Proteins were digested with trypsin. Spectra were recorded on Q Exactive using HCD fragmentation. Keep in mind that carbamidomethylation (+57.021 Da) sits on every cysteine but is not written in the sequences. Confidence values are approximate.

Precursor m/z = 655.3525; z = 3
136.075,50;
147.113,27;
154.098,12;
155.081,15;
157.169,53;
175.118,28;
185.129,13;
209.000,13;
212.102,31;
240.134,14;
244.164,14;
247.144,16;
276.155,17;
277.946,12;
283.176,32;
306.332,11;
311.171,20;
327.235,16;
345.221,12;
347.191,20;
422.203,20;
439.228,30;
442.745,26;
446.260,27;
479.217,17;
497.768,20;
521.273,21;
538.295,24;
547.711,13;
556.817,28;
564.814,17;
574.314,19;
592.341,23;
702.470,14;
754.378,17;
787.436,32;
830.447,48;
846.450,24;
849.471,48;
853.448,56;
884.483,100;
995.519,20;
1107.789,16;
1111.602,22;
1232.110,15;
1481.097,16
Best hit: VKVFTDYVQPNVQVAEK
Reliability: almost certain
Not ruled out: none
Modified residues: none; Formula: C90H142N22O27; Theoretical neutral mass: 1963.0415 Da; Intensity explained: 46%; Bonds covered: 9 of 16; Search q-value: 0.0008
Matched peaks: 136.075 = immonium Y, 147.113 = y1, 276.155 = y2, 311.171 = PNV internal, 327.235 = b3, 347.191 = y3, 439.228 = VQPN internal, 442.745 = y8^2, 446.260 = y4, 497.768 = y9-H2O^2, 538.295 = PNVQV internal, 574.314 = y5, 787.436 = y7, 853.448 = b7, 884.483 = y8, 995.519 = y9-NH3, 1111.602 = y10